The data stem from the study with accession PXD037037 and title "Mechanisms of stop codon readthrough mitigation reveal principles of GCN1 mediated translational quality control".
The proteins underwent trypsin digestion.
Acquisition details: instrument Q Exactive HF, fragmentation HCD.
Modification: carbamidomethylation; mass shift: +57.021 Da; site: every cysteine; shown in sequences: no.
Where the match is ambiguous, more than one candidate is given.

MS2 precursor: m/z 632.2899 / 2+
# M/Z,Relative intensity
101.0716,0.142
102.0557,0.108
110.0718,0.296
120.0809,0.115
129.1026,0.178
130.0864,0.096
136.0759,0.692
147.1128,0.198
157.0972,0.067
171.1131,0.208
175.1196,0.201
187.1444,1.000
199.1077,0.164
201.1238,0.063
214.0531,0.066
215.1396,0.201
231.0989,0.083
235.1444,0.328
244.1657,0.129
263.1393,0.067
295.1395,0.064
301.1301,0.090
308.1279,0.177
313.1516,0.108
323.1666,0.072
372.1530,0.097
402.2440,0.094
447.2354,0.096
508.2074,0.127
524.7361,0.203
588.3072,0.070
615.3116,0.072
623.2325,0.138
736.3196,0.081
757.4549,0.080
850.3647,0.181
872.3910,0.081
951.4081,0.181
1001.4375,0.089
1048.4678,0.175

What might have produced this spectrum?
VYEDFYHYK
How sure: almost certain, 98%
Close rivals: none

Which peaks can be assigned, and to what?
102.0557 = immonium E; 110.0718 = immonium H; 120.0809 = immonium F; 129.1026 = y1-H2O; 130.0864 = y1-NH3; 136.0759 = immonium Y; 147.1128 = y1; 235.1444 = a2; 263.1393 = b2; 447.2354 = y3; 872.3910 = y6; 1001.4375 = y7